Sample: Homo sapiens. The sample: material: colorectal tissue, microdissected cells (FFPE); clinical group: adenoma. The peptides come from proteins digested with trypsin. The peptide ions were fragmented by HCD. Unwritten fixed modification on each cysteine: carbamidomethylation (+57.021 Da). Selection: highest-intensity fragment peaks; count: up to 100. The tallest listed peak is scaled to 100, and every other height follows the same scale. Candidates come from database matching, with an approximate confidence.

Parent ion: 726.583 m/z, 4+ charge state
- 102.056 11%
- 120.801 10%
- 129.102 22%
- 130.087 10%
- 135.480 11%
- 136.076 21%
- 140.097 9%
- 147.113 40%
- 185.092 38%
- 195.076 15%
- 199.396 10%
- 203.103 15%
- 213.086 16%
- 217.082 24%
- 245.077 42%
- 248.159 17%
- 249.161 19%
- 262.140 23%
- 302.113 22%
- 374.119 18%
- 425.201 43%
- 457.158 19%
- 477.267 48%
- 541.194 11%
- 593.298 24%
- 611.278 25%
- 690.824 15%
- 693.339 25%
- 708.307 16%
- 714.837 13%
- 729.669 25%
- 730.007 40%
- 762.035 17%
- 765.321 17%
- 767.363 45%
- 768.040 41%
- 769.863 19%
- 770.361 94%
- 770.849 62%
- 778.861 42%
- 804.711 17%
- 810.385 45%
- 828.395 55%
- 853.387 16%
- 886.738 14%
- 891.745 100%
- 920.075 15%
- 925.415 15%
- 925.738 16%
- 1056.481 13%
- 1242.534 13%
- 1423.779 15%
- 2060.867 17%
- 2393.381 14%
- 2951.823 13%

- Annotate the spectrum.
  102.056	a1
129.102	y1-H2O
130.087	y1-NH3
147.113	y1
203.103	a2
213.086	b2-H2O
217.082	internal TN(deam)
245.077	internal N(deam)E
248.159	y2
374.119	internal N(deam)EE
457.158	b4-H2O
477.267	y5
593.298	y11(2+)
693.339	y7
714.837	y13(2+)
729.669	y19(3+)
730.007	y19(3+) iso1
767.363	y20(3+)
769.863	y14-H2O(2+)
770.361	y14-NH3(2+)
778.861	y14(2+)
810.385	y21(3+)
828.395	y15(2+)
853.387	y22(3+)
891.745	y23(3+)
925.415	y24(3+)

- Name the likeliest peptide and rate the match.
  ETN(deam)EELRCSQVQQDHLNQTDASATK 85%; ETNEELRCSQ(deam)VQQDHLNQTDASATK 10%